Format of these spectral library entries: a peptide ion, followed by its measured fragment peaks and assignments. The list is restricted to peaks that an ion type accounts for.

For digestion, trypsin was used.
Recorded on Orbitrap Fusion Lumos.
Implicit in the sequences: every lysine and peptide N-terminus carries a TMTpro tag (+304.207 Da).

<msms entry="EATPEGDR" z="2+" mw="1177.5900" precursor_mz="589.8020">
<mz_array>175.12 347.17 505.30 556.24 606.34 728.32 745.35</mz_array>
<intensity_array>100.0 80.2 48.2 33.9 58.9 30.7 72.1</intensity_array>
<assignment>"y(1)" "y(3)" "b(2)" "y(5)-NH3" "b(3)" "y(7)-NH3" "y(7)"</assignment>
</msms>
Chance of being right: 0.98

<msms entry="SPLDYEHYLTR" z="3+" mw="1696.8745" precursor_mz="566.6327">
<mz_array>136.08 175.12 259.14 276.17 301.13 305.21 326.17 345.19 389.25 392.25 552.31 602.38 672.35 689.37 717.41 800.40 818.41 880.47 981.48 1009.51 1096.50 1306.64 1307.65</mz_array>
<intensity_array>48.5 53.6 8.6 10.3 9.9 11.1 13.0 33.4 23.8 100.0 70.9 14.1 11.0 69.3 80.2 6.9 18.7 11.2 15.4 15.2 17.1 7.0 10.9</intensity_array>
<assignment>"imm Y" "y(1)" "y(2)-NH3" "y(2)" "int(HY)" "cleaved tag" "int(PLD)" "y(5)^2+" "y(3)" "b(1)" "y(4)" "b(3)" "y(5)-NH3" "y(5)" "b(4)" "y(6)-H2O" "y(6)" "b(5)" "y(7)" "b(6)" "y(8)" "y(10)" "y(10) isotope"</assignment>
</msms>
Chance of being right: 0.99

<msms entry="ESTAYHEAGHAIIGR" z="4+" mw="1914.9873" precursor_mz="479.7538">
<mz_array>110.07 136.08 305.21 345.22 458.31 497.25 521.29 529.35 530.79 561.77 622.34 625.80 693.37 794.46 856.44 923.50</mz_array>
<intensity_array>100.0 45.3 22.9 44.5 41.6 30.3 29.0 65.6 25.0 17.6 21.1 53.0 43.1 32.5 26.6 18.6</intensity_array>
<assignment>"imm H" "imm Y" "cleaved tag" "y(3)" "y(4)" "b(6)^2+" "b(2)" "y(5)" "y(10)^2+" "b(7)^2+" "b(3)" "b(9)^2+" "b(4)" "y(8)" "b(5)" "y(9)"</assignment>
</msms>
Chance of being right: 0.99